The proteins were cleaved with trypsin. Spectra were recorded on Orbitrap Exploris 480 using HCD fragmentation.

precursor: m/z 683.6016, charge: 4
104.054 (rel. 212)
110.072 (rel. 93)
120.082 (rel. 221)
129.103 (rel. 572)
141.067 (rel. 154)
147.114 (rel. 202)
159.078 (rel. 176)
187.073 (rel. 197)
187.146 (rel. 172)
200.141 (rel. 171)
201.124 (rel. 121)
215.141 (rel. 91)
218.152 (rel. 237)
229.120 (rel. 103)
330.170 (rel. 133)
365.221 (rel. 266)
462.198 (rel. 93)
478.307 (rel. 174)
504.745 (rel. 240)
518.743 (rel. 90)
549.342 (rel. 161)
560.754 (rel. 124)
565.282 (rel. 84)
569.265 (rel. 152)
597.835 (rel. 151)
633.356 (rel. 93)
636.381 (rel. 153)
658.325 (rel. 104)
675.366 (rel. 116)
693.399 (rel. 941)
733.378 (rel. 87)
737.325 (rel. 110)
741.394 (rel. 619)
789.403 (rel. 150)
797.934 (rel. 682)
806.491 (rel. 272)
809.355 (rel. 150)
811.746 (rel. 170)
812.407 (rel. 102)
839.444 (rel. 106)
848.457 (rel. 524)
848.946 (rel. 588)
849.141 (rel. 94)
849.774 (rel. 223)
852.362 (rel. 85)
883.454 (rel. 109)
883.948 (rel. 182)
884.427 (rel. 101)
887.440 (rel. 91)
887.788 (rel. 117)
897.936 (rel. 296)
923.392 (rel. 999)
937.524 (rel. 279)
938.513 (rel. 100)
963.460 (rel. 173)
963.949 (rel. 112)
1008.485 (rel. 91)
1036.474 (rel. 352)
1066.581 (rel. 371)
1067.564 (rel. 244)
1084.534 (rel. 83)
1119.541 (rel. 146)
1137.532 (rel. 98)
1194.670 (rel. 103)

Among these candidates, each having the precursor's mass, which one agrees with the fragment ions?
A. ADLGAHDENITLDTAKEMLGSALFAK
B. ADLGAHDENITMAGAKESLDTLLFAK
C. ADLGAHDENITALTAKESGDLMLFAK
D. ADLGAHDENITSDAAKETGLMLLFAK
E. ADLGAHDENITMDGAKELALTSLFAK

Answer: A

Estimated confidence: high, 99%
Assigned peaks: [(147.11, "y1 +K"), (218.15, "y2 +A"), (365.22, "y3 +F"), (478.31, "y4 +L"), (549.34, "y5 +A"), (636.38, "y6 +S"), (693.40, "y7 +G"), (806.49, "y8 +L"), (937.52, "y9 +M"), (1066.58, "y10 +E"), (1194.67, "y11 +K"), (597.84, "y11^2"), (633.36, "y12^2 +A"), (741.39, "y14^2 +DT"), (797.93, "y15^2 +L"), (848.46, "y16^2 +T"), (887.44, "y25^3"), (187.07, "b2 +AD"), (565.28, "b6"), (809.36, "b8 +DE"), (923.39, "b9 +N"), (462.20, "b9^2"), (1036.47, "b10 +I"), (518.74, "b10^2"), (1137.53, "b11 +T"), (569.27, "b11^2"), (897.94, "b17^2"), (963.46, "b18^2 +M"), (129.10, "y1-H2O"), (200.14, "y2-H2O"), (201.12, "y2-NH3"), (675.37, "y13-NH3^2"), (839.44, "y16-H2O^2"), (560.75, "b11-NH3^2"), (159.08, "a2"), (1008.49, "a10"), (187.15, "int(IT-CO)"), (215.14, "int(IT)"), (229.12, "int(DL)"), (330.17, "int(TLD)"), (104.05, "Imm-M"), (110.07, "Imm-H"), (120.08, "Imm-F")]